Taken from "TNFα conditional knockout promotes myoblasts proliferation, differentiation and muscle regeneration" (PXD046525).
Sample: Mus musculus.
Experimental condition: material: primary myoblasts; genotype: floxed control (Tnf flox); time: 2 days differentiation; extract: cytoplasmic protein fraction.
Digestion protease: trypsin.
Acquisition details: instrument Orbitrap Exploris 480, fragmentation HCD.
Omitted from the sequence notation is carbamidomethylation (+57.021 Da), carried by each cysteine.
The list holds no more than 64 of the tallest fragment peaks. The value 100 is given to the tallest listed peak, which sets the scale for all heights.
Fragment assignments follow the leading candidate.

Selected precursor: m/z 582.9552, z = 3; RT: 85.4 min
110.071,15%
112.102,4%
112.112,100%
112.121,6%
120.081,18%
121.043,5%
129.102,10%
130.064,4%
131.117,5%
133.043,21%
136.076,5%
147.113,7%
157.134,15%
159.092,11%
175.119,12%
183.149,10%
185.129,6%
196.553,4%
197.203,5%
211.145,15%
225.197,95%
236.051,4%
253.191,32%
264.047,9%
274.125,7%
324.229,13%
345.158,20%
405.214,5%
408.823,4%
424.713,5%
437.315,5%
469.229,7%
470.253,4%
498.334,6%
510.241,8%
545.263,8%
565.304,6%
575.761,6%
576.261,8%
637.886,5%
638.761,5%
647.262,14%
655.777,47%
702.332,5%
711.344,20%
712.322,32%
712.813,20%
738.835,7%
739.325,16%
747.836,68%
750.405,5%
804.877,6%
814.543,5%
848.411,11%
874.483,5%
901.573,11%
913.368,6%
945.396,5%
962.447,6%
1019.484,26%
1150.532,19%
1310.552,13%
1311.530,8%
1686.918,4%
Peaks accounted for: 112.112 is a1, 225.197 is a2, 747.836 is y12^2+, 655.777 is y10^2+, 712.322 is y11^2+, 253.191 is b2, 1019.484 is y8, 133.043 is imm(C(cam)), 711.344 is y5, 345.158 is internal-ALC, 1150.532 is y9, 739.325 is y12-NH3^2+, 157.134 is internal-LA-CO, 110.071 is imm(H), 647.262 is y10-NH3^2+, 1310.552 is y10, 324.229 is b3, 175.119 is y1, 848.411 is y6, 576.261 is y9^2+ isotope, 510.241 is y8^2+, 469.229 is y3, 738.835 is y12-H2O^2+, 274.125 is internal-LC, 575.761 is y9^2+, 185.129 is internal-LA, 962.447 is y7, 424.713 is y6^2+, 136.076 is imm(Y), 437.315 is b4
Rank 1: [+26.0157]-ILALCMGNHELYMR (leaning)
Neutral mass: 1745.844 Da